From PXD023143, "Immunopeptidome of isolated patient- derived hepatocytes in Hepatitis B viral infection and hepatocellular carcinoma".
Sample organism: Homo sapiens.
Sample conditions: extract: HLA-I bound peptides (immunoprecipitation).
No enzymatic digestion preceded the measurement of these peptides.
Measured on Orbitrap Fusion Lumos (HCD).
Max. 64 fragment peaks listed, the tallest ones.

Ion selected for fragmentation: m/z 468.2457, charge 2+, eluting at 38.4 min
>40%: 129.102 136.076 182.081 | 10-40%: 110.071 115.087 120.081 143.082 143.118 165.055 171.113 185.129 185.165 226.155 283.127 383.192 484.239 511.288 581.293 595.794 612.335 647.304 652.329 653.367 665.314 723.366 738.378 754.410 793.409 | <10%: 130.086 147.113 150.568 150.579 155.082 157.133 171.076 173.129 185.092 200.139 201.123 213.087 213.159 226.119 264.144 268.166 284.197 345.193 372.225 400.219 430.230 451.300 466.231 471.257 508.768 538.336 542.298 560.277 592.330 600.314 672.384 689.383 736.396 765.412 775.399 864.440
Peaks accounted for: a2 (115.087), imm. Y (136.076), b2 (143.082), y1 (182.081), int. PGL (268.166), y2 (283.127), int. PGLD (383.192), int. PGLDT (484.239), b6 (538.336), y6-H2O (647.304), b7 (653.367), y6 (665.314), b8-H2O (736.396), b8 (754.410), y7-H2O (775.399), y7 (793.409), y8 (864.440)
Suggested sequence: AAKPGLDTY
Confidence: almost certain, 99%
Modifications: none
Elemental formula: C42H66N10O14
Calculated monoisotopic mass: 934.4760 Da
Precursor mass error: +0.9 ppm
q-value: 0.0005
Measured neutral mass: 934.477 Da